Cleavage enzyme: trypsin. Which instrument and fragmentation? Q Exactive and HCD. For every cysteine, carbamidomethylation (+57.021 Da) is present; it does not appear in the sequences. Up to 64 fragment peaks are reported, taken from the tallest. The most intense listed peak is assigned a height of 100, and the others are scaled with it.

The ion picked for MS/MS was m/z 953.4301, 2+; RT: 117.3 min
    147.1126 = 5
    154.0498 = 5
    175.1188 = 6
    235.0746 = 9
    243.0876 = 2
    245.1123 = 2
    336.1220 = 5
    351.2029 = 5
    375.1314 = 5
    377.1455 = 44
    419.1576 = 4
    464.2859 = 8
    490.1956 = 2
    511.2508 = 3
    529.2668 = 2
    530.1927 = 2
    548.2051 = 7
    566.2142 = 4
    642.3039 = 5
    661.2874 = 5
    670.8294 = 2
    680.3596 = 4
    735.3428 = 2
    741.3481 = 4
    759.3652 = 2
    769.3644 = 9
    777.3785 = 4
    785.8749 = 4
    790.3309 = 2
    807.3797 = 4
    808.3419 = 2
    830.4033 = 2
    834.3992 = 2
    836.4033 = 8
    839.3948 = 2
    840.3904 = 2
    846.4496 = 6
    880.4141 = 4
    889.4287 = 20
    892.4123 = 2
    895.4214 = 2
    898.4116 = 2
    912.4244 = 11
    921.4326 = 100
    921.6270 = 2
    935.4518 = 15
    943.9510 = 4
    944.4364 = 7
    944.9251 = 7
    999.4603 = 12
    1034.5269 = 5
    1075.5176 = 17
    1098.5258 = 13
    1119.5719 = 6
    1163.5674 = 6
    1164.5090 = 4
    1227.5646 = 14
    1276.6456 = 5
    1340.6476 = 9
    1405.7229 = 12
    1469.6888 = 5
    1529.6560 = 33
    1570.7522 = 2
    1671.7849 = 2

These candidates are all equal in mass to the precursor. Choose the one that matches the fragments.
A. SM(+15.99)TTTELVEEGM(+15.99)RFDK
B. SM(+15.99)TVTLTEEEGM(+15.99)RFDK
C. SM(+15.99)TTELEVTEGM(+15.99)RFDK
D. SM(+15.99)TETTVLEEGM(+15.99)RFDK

SM(+15.99)TTELEVTEGM(+15.99)RFDK, option C.

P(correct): 0.99
Fragment assignments: {"147.1126": "y1", "235.0746": "b2", "245.1123": "y2-NH3", "336.1220": "b3", "419.1576": "b4-H2O", "548.2051": "b5-H2O", "566.2142": "b5", "661.2874": "b6-H2O", "670.8294": "y11++", "735.3428": "y12++", "769.3644": "y6", "785.8749": "y13++", "790.3309": "b7-H2O", "808.3419": "b7", "836.4033": "y14++", "898.4116": "y7", "921.4326": "p-CH4SO++", "935.4518": "y8-CH4SO", "944.4364": "p-H2O++", "944.9251": "p-NH3++", "999.4603": "y8", "1034.5269": "y9-CH4SO", "1098.5258": "y9", "1163.5674": "y10-CH4SO", "1227.5646": "y10", "1276.6456": "y11-CH4SO", "1340.6476": "y11", "1469.6888": "y12", "1570.7522": "y13", "1671.7849": "y14"}